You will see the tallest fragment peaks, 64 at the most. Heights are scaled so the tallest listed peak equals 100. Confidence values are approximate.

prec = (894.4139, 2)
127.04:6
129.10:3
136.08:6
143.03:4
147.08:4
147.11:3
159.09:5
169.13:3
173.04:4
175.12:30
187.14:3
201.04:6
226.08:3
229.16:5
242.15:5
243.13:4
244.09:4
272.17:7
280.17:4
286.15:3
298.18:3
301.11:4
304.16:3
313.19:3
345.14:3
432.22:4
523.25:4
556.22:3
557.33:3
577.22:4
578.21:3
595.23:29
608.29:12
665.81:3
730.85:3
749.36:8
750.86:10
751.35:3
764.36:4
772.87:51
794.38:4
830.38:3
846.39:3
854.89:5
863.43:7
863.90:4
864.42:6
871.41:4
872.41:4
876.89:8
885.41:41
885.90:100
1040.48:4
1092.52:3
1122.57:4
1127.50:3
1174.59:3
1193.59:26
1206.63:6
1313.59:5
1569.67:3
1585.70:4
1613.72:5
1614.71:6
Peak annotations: y1 175.12 | b2-H2O 226.08 | int LQ 242.15 | b2 244.09 | y2-H2O 286.15 | y2 304.16 | b3 345.14 | y3 432.22 | b5-H2O 577.22 | b5-NH3 578.21 | b5 595.23 | y11 2+ 665.81 | y13-NH3 2+ 764.36 | y13 2+ 772.87 | y6 794.38 | y14 2+ 830.38 | prec-H2O 2+ 885.41 | prec-NH3 2+ 885.90 | y9 1122.57 | y10 1193.59 | y11-NH3 1313.59 | a14 1585.70 | b14 1613.72 | b14 iso1 1614.71
Best candidate: QDTLDASLQSFQQER and a sodium ion in place of a proton (+21.982 Da), position not fixed by the fragments
Match confidence: 90%
Observed mass: 1786.813 Da

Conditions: Enzyme: trypsin. Fragment spectra were generated by HCD and measured on Q Exactive HF.